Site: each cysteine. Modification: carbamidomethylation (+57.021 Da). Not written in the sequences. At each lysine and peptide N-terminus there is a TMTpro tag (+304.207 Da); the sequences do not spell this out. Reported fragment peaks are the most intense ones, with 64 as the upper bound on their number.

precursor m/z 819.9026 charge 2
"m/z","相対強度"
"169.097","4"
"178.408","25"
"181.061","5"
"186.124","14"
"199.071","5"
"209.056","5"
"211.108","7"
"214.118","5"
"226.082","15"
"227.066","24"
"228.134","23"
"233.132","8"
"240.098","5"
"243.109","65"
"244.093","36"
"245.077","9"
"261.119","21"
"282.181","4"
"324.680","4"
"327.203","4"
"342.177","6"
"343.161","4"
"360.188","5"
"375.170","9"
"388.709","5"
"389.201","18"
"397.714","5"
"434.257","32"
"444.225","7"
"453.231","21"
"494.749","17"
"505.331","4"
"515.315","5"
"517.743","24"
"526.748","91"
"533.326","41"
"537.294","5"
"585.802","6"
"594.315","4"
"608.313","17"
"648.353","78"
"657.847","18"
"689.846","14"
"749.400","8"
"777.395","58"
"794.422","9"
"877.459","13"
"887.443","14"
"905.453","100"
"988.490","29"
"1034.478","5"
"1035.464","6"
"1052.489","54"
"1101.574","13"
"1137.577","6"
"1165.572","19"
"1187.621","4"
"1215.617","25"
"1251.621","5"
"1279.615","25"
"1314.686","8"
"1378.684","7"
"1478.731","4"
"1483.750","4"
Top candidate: EVDEQM(ox)LNVQN
Confidence in the match: 0.99
Modified residues: oxidation on M6
Formula: C61[13C]7H112N16[15N]2O26S
Theoretical neutral mass: 1637.7891 Da
Intensity explained: 68%
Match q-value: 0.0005
Precursor neutral mass: 1637.791 Da
Specificity: one end was not made by the enzyme
Residues whose order the peaks leave open: Q10-N11
Explained peaks: 261.12 y2, 360.19 y3, 434.26 b1, 533.33 b2, 648.35 b3, 777.40 b4, 905.45 b5, 1052.49 b6, 1165.57 b7, 1279.62 b8, 1378.68 b9, 243.11 y2-H2O, 244.09 y2-NH3, 342.18 y3-H2O, 343.16 y3-NH3, 515.32 b2-H2O, 887.44 b5-H2O, 988.49 b6-CH4SO, 1034.48 b6-H2O, 1035.46 b6-NH3, 1101.57 b7-CH4SO, 1215.62 b8-CH4SO, 1314.69 b9-CH4SO, 505.33 a2, 749.40 a4, 877.46 a5, 1137.58 a7, 1251.62 a8, 186.12 internal NV-CO, 214.12 internal NV, 227.07 internal DE-H2O, 228.13 internal LN, 245.08 internal DE, 327.20 internal LNV, 375.17 internal M(ox)LN

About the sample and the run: The sample under study is from Homo sapiens. Peptides were produced with trypsin as the protease. Instrument = Orbitrap Fusion Lumos; fragmentation = HCD.